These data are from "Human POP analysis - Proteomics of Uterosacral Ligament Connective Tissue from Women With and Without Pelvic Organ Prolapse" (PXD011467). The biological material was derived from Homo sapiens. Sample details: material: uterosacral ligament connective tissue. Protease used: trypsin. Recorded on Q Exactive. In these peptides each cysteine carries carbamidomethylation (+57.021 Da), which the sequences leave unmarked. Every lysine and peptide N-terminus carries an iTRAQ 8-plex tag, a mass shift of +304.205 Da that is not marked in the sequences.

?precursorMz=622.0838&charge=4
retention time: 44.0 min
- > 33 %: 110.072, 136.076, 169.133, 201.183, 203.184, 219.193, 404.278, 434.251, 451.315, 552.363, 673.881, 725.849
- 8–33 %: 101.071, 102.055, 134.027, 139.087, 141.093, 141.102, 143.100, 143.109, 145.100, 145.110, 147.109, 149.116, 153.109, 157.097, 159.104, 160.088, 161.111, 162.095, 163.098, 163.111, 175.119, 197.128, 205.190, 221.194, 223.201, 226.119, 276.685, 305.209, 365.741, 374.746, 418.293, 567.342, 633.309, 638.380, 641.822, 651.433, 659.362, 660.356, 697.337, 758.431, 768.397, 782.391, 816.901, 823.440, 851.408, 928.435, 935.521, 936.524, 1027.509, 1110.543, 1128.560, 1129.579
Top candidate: no peptide assigned
Precursor neutral mass: 2484.306 Da